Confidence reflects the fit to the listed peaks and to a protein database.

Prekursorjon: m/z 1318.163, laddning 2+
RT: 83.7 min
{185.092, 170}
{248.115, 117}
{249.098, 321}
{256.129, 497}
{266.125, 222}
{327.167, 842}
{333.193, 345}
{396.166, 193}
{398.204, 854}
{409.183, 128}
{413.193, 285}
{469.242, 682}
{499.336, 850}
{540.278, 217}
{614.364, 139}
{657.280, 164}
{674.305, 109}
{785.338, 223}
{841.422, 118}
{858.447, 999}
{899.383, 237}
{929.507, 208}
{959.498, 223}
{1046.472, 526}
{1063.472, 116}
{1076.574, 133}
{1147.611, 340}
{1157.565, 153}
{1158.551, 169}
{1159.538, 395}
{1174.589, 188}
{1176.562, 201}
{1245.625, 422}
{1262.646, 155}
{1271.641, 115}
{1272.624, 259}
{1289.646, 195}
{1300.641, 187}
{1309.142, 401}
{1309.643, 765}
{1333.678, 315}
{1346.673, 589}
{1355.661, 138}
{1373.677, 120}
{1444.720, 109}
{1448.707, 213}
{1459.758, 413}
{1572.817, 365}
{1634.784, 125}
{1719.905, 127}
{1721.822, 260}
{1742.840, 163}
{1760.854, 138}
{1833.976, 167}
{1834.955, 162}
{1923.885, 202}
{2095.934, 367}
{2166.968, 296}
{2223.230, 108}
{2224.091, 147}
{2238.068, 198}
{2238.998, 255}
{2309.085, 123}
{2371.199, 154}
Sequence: QHFFNQNFLLTAQSTPNNTVWK (firm, 99%)
Formula: C121H175N33O34; Calculated mass: 2634.2979 Da; Bond coverage: 12 of 21; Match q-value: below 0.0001; From protein: NTF2-related export protein 2 (NXT2, Q9NPJ8); Protein's organism: Homo sapiens
Marked peaks:
* 248.115 = b2-H2O
* 249.098 = b2-NH3
* 266.125 = b2
* 333.193 = y2
* 396.166 = b3-NH3
* 413.193 = b3
* 657.280 = b5-NH3
* 674.305 = b5
* 785.338 = b6-NH3
* 841.422 = y7-NH3
* 858.447 = y7
* 899.383 = b7-NH3
* 959.498 = y8
* 1063.472 = b8
* 1157.565 = y10-NH3
* 1158.551 = b9-H2O
* 1159.538 = b9-NH3
* 1174.589 = y10
* 1176.562 = b9
* 1245.625 = y11
* 1271.641 = b10-H2O
* 1272.624 = b10-NH3
* 1289.646 = b10
* 1309.142 = precursor-H2O^2
* 1309.643 = precursor-NH3^2
* 1346.673 = y12
* 1373.677 = b11-NH3
* 1459.758 = y13
* 1719.905 = y15
* 1760.854 = b15-NH3

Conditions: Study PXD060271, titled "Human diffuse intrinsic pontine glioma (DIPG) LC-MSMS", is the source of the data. organism=Homo sapiens. Conditions of this sample: material: cells; extract: anti-Flag immunoprecipitation. The digest was prepared with trypsin. Fragment spectra were generated by HCD and measured on Q Exactive HF.